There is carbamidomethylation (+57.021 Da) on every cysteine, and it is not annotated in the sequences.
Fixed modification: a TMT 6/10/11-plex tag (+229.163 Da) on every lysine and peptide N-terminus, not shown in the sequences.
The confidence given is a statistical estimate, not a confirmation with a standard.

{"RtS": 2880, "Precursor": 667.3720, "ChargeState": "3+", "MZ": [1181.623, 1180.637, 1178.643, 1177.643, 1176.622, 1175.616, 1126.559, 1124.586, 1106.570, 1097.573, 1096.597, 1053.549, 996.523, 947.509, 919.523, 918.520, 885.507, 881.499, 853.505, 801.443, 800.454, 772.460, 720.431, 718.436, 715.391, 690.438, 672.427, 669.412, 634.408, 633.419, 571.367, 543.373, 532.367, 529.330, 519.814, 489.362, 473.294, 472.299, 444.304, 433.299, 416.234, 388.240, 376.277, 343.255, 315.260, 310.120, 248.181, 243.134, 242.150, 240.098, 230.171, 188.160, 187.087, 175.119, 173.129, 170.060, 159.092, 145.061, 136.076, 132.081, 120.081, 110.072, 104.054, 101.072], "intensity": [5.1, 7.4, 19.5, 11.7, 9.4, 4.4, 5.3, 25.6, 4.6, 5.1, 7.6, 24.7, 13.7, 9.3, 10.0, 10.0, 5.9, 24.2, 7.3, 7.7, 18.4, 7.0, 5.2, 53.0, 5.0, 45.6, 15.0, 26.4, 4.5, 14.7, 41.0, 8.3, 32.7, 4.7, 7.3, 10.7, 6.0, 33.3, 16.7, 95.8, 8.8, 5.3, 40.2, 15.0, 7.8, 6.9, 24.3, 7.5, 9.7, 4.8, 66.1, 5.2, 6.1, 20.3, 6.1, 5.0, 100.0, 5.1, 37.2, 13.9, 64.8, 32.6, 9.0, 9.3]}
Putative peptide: LEVFYN(deam)GAWGTVGK - secure
Formula: C89[13C]8H144N18[15N]2O25 | Precursor error: +6.0 ppm | Explained intensity: 67% | Bond coverage: 13 of 13 | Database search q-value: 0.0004 | From protein: Scavenger receptor cysteine-rich type 1 protein M130 (CD163, Q86VB7) | Position in protein: 839-852
Assignments:
ion	m/z
immonium W	159.09
y2	433.30
tag ion	230.17
immonium F	120.08
b4	718.44
y5	690.44
b3	571.37
y1	376.28
immonium Y	136.08
b2	472.30
y3	532.37
b8	1124.59
b7	1053.55
b5	881.50
a2	444.30
y5-18	672.43
b1	343.26
y4	633.42
b6	996.52
a3	543.37
a1	315.26
a8	1096.60
a5	853.51
b8-18	1106.57

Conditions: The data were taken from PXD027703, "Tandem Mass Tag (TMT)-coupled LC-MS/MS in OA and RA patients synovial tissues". This one is from Homo sapiens. The sample: run type: fraction series; material: synovial tissue; mixed groups: rheumatoid arthritis pools and osteoarthritis pools; extract: high pH reversed-phase peptide fraction. Enzyme: trypsin. Tandem mass spectra were obtained on Q Exactive by means of HCD fragmentation.